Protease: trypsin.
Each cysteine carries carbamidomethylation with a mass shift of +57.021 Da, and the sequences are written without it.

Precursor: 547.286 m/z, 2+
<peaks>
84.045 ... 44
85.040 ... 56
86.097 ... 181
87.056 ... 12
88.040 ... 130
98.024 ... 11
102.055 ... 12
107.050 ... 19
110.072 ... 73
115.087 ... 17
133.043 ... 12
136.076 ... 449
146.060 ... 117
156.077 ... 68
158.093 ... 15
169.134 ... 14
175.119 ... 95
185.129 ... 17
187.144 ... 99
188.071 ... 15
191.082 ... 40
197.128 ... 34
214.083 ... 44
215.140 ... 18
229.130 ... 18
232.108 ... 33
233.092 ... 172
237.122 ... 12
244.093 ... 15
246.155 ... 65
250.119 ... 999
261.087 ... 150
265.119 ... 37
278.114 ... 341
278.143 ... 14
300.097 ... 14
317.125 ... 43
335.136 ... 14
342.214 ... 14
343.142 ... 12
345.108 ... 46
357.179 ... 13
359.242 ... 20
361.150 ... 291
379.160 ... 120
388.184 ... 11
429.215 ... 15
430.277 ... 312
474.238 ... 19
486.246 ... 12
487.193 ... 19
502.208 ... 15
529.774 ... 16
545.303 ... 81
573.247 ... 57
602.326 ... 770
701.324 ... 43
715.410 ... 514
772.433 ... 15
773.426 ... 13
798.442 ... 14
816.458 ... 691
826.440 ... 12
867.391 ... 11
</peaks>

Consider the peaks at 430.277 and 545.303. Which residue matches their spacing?
The interval measures 115.026 and matches aspartate (D), residue mass 115.027.

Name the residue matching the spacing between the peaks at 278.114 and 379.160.
Taking the difference yields 101.046, in agreement with threonine (T), residue mass 101.048.

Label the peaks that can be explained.
y1	175.119
y2	246.155
y3	359.242
y4	430.277
y5	545.303
y6	602.326
y7	715.410
y8	816.458
b2	278.114
b3	379.160
y1-NH3	158.093
y2-NH3	229.130
y3-NH3	342.214
y8-H2O	798.442
b2-NH3	261.087
b3-H2O	361.150
b4-H2O	474.238
a1	87.056
a2	250.119
internal-AL	185.129
internal-TI-CO	187.144
internal-TI-H2O	197.128
internal-TI	215.140
internal-YT-CO	237.122
internal-GDA	244.093
internal-YT	265.119
internal-IGDA	357.179
immonium L/I	86.097
immonium D	88.040
immonium Y	136.076

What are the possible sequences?
NYTIGDALAR, probability 0.99

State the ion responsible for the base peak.
The ion at m/z 250.119 is a2, corresponding to the first 2 residues (NY), charge 1+, minus CO.

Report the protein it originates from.
Leucine--tRNA ligase (leuS, P56457, Helicobacter pylori), residues 51 to 60.

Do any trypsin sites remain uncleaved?
Count: 0.

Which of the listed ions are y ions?
y1, y2, y3, y4, y5, y6, y7 and y8.